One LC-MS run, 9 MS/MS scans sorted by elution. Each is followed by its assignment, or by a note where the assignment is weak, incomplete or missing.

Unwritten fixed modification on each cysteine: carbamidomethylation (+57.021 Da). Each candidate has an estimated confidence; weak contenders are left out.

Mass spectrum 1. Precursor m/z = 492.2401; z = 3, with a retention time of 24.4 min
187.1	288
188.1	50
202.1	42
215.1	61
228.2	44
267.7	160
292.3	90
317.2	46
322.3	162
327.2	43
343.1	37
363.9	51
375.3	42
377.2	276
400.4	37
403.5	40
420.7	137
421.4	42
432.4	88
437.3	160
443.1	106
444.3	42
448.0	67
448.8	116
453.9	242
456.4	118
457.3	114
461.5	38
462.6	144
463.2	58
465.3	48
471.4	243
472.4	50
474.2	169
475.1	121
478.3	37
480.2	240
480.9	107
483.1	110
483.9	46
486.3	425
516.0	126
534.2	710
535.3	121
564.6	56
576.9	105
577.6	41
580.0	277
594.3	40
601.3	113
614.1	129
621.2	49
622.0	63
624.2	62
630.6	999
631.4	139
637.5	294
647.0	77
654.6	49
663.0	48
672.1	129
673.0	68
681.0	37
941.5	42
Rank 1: SNN(+0.98)QRPSGVPDRF
Match confidence: 0.60
Not ruled out: SNNQ(+0.98)RPSGVPDRF - 0.35
Fragment ions (best match): 322.3 is y2, 437.3 is y3, 534.2 is y4, 267.7 is y4++, 516.0 is y9++, 580.0 is y10++, 637.5 is y11++, 202.1 is b2, 317.2 is b3, 601.3 is b5, 941.5 is b9, 471.4 is b9++, 486.3 is precursor-H2O+++, 535.3 is y4 13C

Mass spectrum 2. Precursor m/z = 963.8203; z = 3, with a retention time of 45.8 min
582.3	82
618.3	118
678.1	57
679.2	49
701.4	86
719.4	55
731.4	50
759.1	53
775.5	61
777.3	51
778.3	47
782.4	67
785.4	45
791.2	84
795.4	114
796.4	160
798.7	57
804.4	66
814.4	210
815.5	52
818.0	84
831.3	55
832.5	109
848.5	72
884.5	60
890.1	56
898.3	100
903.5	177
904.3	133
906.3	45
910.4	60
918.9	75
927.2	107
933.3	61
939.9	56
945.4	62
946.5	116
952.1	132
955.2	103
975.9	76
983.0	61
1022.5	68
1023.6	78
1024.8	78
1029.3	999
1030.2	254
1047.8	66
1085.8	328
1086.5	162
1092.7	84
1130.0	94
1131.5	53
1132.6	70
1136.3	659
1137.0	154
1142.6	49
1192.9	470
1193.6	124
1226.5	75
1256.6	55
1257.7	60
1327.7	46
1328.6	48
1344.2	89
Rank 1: TTSSQLTLPATQCLAGKSVTCHVKHY as its M+1 isotope
Match confidence: 0.85
Not ruled out: anything else - 0.15
Share of listed intensity explained: 45%; Residues the ladder does not order: T1-Q5, P9-T20, C21-H25
Fragment ions: 1029.3 is y18++, 1085.8 is y19++, 1136.3 is y20++, 1192.9 is y21++, 795.4 is y21+++, 618.3 is b6, 719.4 is b7, 832.5 is b8, 1023.6 is b20++, 903.5 is b25+++, 701.4 is b7-H2O, 814.4 is b8-H2O

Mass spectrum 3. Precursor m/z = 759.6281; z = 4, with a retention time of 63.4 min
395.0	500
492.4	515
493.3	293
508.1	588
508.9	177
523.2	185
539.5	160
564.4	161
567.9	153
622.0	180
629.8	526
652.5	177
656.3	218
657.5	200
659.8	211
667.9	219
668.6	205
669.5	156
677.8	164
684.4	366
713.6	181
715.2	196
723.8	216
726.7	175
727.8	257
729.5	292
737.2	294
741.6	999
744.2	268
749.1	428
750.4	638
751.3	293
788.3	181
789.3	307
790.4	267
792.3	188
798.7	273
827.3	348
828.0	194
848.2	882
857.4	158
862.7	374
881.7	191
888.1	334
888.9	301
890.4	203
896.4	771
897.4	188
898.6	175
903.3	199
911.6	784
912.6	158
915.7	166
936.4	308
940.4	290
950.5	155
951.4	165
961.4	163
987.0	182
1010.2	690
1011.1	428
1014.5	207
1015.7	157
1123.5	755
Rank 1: M(+15.99)QRGEPLSPEKYVTSAPMPEPQAPGRY as its M+3 isotope
Match confidence: 0.65
Not ruled out: MQRGEPLSPEKYVTSAPM(+15.99)PEPQAPGRY as its M+3 isotope - 0.20
Fragment ions (best match): 395.0 is y3, 492.4 is y4, 788.3 is y7, 1014.5 is y9, 622.0 is y11++, 715.2 is b6, 896.4 is b16++, 1010.2 is b18++, 749.1 is b20+++, 1015.7 is y9 13C

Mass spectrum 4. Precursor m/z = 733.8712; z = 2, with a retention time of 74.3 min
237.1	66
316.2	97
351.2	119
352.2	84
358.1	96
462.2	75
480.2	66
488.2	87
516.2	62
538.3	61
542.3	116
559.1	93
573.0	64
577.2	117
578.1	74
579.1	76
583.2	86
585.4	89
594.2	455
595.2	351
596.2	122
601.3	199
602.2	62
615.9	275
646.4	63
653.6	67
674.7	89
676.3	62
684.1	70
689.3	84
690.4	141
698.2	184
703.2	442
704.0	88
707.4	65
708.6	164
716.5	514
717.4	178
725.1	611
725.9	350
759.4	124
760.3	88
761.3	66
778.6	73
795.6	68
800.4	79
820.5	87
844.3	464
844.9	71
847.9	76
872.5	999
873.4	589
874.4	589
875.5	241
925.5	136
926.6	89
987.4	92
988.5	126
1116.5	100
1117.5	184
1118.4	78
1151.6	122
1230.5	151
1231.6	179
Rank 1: GCLVKGYFPEPVT
Match confidence: 0.45
Not ruled out: anything else - 0.55
Fragment ions: 316.2 is y3, 542.3 is y5, 689.3 is y6, 778.6 is b7, 925.5 is b8, 1151.6 is b10, 1230.5 is b11-H2O, 1231.6 is b11-NH3 or y11-H2O, 725.1 is precursor-H2O++, 926.6 is b8 13C

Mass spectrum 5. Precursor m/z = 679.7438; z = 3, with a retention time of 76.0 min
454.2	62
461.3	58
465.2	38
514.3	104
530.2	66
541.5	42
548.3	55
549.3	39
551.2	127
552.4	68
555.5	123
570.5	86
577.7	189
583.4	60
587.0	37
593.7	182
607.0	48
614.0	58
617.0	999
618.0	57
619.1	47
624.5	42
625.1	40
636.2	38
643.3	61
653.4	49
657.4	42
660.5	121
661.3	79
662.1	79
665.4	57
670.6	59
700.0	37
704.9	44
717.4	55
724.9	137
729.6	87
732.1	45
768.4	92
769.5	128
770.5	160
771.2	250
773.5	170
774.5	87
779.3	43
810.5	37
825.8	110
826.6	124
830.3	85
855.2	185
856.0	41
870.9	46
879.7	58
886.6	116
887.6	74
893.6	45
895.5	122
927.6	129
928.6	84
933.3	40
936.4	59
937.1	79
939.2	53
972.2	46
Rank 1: GQVRLVDGKGVPIPNKVIF as its M+1 isotope
Match confidence: 0.90
Share of listed intensity explained: 14%; Residues the ladder does not order: G1-V6, G8-G10, P12-I13, P14-F19
Fragment ions: 717.4 is y6, 927.6 is y8, 514.3 is y9++, 653.4 is b6, 768.4 is b7, 555.5 is b11++, 660.5 is b13++ or y18+++, 830.3 is b16++ or y7, 928.6 is y8 13C

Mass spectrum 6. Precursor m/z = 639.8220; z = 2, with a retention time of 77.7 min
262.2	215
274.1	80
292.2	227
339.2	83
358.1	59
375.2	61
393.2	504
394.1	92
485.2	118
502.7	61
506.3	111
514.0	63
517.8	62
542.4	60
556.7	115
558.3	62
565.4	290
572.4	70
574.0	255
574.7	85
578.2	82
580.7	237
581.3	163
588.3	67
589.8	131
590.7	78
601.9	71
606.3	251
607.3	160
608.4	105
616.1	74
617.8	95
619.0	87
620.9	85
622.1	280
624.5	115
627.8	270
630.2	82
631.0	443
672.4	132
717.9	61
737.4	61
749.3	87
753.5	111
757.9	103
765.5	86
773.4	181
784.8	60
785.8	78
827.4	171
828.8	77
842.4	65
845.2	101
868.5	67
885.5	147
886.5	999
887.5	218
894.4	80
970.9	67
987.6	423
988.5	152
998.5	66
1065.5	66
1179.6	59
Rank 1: N(+0.98)LRESATITCL
Match confidence: 0.98
Share of listed intensity explained: 43%; Residues the ladder does not order: N1-R3, S5-A6, C10-L11
Fragment ions: 292.2 is y2, 393.2 is y3, 506.3 is y4, 607.3 is y5, 765.5 is y7, 894.4 is y8, 672.4 is b6, 773.4 is b7, 886.5 is b8, 987.6 is b9, 274.1 is y2-H2O, 375.2 is y3-H2O, 868.5 is b8-H2O, 631.0 is precursor-H2O++, 394.1 is y3 13C, 887.5 is b8 13C, 988.5 is b9 13C

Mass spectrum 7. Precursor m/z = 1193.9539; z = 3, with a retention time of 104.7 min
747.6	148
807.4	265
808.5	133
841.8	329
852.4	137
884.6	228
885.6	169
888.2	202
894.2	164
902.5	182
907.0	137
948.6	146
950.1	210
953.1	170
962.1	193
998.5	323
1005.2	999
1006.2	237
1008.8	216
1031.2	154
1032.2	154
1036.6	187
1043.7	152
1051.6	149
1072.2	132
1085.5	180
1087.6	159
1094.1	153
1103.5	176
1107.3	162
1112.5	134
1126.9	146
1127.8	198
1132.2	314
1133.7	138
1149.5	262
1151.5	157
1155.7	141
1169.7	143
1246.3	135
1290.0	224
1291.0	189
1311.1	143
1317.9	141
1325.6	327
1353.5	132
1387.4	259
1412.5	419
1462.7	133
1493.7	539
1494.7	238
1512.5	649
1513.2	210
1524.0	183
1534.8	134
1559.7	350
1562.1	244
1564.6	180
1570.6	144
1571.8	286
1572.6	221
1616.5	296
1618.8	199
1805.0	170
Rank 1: GQGTLVTVSSASTKGPSVFPLAPSSKSTSGGTAALGCL as its M+1 isotope
Match confidence: 0.90
Share of listed intensity explained: 33%; Residues the ladder does not order: G1-T4, T7-V8, T13-G15, P16-F19, P20-L21, P23-A33, L35-L38
Fragment ions: 1493.7 is y16, 747.6 is y16++, 1564.6 is y17, 888.2 is y19++, 1103.5 is y23++, 1246.3 is y26++, 1290.0 is y27++, 1325.6 is y28++, 1412.5 is y30++, 1512.5 is y32++, 1562.1 is y33++, 1618.8 is y34++, 1805.0 is b19, 1043.7 is b22++, 1524.0 is b33++, 1559.7 is b34++, 894.2 is b19-H2O++, 1494.7 is y16 13C

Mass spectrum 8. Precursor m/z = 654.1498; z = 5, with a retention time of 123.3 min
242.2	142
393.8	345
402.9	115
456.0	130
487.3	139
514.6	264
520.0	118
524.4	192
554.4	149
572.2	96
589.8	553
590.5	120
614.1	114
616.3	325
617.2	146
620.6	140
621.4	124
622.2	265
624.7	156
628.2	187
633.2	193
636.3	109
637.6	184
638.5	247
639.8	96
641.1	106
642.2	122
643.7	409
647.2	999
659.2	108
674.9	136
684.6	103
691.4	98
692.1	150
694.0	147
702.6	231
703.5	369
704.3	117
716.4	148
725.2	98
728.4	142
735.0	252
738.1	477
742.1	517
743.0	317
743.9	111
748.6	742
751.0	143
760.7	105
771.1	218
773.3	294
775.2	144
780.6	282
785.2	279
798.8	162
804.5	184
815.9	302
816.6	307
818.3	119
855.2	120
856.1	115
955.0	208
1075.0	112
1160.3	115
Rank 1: QTKVDKDLQSLEDILHQVEN(+0.98)KTSEVKQL
Match confidence: 0.50
Not ruled out: QTKVDKDLQSLEDILHQ(+0.98)VENKTSEVKQL - 0.25; QTKVDKDLQ(+0.98)SLEDILHQVENKTSEVKQL - 0.10; anything else - 0.15
Fragment ions (best match): 487.3 is y4, 616.3 is y5, 703.5 is y6, 804.5 is y7, 402.9 is y7++, 524.4 is y9++, 638.5 is y11++, 702.6 is y12++, 771.1 is y13++, 589.8 is y15+++, 738.1 is y19+++, 751.0 is b13++, 242.2 is y2-H2O, 554.4 is b5-H2O, 855.2 is b15-H2O++, 572.2 is b5 or b10++, 617.2 is y5 13C, 704.3 is y6 13C

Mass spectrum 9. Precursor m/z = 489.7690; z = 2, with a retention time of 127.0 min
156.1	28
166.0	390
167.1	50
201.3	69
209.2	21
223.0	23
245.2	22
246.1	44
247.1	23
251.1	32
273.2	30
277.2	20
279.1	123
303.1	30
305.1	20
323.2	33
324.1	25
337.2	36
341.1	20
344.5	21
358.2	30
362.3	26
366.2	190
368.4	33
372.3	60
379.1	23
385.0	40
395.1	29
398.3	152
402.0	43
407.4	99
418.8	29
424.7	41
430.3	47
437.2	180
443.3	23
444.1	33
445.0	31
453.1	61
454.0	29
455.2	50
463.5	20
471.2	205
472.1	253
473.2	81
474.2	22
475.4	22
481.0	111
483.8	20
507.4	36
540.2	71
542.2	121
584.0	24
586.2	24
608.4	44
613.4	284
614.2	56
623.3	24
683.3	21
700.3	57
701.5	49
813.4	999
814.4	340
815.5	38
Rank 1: IPPSFASIF
Match confidence: 0.99
Share of listed intensity explained: 55%; Residues the ladder does not order: I1-S4
Fragment ions: 166.0 is y1, 279.1 is y2, 366.2 is y3, 437.2 is y4, 395.1 is b4, 542.2 is b5, 613.4 is b6, 700.3 is b7, 813.4 is b8, 481.0 is precursor-H2O++, 614.2 is b6 13C, 814.4 is b8 13C

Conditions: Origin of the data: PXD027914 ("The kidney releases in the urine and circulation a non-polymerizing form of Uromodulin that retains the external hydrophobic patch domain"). Taxon: Homo sapiens. Experimental condition: method: Orbitrap Fusion Lumos, chymotrypsin digest, CID. Proteolysis was carried out with chymotrypsin. Peptide fragmentation: CID. MS2 resolution: low (0.5 m/z tolerance).